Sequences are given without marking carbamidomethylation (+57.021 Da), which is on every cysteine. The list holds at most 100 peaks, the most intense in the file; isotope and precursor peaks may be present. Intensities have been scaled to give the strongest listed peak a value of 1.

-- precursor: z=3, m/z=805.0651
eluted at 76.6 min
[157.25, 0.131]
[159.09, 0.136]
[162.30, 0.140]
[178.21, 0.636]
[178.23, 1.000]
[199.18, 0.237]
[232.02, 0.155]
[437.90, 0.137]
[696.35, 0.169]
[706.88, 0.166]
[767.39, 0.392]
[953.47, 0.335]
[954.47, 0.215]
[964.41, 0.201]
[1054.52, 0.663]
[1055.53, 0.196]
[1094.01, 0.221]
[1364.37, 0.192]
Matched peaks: [(159.09, "imm. W"), (199.18, "a(2)"), (696.35, "y(4)"), (767.39, "y(5)"), (953.47, "y(6)"), (954.47, "y(6)+i"), (1054.52, "y(7)"), (1055.53, "y(7)+i"), (1094.01, "y(18)(2+)")]
Interpretation: LLGPGVNYSGCQITWAK(gg)FCK (good)
Modifications: a diglycine remnant of ubiquitin on K17; Monoisotopic mass: 2412.1719 Da; Precursor error: +0.7 ppm; Intensity explained: 48%; Bond coverage: 5 of 19; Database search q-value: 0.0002; Protein match: Signal transducer and activator of transcription 3 (STAT3, P40763); Neutral mass: 2412.173 Da

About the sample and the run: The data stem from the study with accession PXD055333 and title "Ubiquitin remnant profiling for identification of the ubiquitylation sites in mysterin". Sample source (organism): Homo sapiens. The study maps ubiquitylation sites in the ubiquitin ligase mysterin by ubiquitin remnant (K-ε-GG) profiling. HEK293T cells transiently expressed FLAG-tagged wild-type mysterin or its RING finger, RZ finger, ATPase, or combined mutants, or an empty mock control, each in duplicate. Sample conditions: strain: HEK293T; material: cells; genotype: mysterin RING finger and RZ finger mutant (H4014N/H4509A) overexpression; extract: K-ε-GG ubiquitin remnant peptide enrichment. Cleavage enzyme: trypsin. Instrument: Orbitrap Fusion Lumos, HCD.